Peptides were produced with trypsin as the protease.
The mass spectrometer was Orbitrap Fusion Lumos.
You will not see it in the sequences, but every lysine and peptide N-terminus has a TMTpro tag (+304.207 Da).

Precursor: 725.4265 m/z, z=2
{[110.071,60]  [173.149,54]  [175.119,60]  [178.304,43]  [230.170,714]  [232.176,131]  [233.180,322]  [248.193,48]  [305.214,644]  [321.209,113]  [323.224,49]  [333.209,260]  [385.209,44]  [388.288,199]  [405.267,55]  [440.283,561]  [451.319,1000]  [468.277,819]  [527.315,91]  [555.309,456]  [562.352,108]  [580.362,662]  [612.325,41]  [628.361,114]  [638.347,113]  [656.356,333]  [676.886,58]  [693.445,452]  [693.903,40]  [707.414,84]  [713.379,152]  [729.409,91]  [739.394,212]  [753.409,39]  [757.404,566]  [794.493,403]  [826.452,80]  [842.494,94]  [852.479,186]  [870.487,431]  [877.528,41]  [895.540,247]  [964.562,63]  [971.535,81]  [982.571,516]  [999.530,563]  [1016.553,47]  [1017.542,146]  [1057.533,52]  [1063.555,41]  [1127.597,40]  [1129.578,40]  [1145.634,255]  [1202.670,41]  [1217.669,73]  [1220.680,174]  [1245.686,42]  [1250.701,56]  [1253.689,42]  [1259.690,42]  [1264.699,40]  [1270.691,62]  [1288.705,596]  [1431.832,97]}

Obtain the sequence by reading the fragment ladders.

With a charge of 2+, the precursor at m/z 725.4265 amounts to 1448.838 Da as a neutral molecule.

y ladder, read from the C-terminal end, beginning with water plus a proton (19.018):
y1 451.319: +432.301 = K(+304.21)
y2 580.362: +129.043 = E
y3 693.445: +113.083 = L/I
y4 794.493: +101.048 = T
y5 895.540: +101.047 = T
y6 982.571: +87.031 = S
Remainder from the last y ion to MH+: 467.27 = Y with the terminal +304.21

b ladder (N-terminus first), start = proton (1.007):
b1 468.277: +467.270 = Y with the terminal +304.21
b2 555.309: +87.032 = S
b3 656.356: +101.047 = T
b4 757.404: +101.048 = T
b5 870.487: +113.083 = L/I
b6 999.530: +129.043 = E
MH+ minus water minus the last b ion: 432.31 = K(+304.21)

Record: peptide YSTTLEK, matched; mass 1448.837 Da, calculated. Caveat: nothing in these steps tells L from I.

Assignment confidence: 0.99
Marked peaks:
intact tag	305.214
a1	440.283
y1	451.319
b1	468.277
a2	527.315
b2	555.309
y2-H2O	562.352
y2	580.362
a3	628.361
b3-H2O	638.347
b3	656.356
y3	693.445
a4	729.409
b4-H2O	739.394
b4	757.404
y4	794.493
a5	842.494
b5-H2O	852.479
b5	870.487
y5-H2O	877.528
y5	895.540
y6-H2O	964.562
a6	971.535
y6	982.571
b6	999.530